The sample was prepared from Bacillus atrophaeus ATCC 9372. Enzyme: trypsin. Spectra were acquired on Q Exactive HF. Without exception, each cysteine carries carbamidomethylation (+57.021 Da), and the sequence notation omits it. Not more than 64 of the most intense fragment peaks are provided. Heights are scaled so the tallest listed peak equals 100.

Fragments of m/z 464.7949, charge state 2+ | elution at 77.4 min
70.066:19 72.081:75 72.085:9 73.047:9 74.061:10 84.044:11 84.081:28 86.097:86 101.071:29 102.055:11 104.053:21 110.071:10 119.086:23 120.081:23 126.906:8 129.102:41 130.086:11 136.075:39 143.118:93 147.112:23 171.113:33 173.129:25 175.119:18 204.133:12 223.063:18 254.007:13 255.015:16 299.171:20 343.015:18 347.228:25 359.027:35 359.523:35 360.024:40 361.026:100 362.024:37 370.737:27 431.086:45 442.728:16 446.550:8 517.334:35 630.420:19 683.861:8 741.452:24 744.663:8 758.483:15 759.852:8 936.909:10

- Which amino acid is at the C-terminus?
  The residue is lysine (K).

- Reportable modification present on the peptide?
  No.

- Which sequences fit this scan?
  #1 AVQIGLSLK - almost certain, 99%

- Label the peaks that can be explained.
  y1+ at 147.112; y3+ at 347.228; y5+ at 517.334; y6+ at 630.420; y7+ at 758.483; b2+ at 171.113; b3+ at 299.171; y1-H2O+ at 129.102; y1-NH3+ at 130.086; y7-NH3+ at 741.452; y7-H2O++ at 370.737; a2+ at 143.118; imm V at 72.081; imm Q-NH3 at 84.044; imm K-NH3 at 84.081; imm L/I at 86.097; imm Q at 101.071

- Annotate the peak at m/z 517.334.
  You are looking at y5+ at m/z 517.334, which corresponds to the last 5 residues (GLSLK), charge 1+.

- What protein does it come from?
  Component of the piezosome (Stressosome) positive regulation of sigma(B) activity in response to salt and heat stress (BATR1942_21075, A0ABM5M4L6), residues 72 to 80.

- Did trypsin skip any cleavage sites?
  Zero.

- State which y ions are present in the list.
  y1, y3, y5, y6 and y7.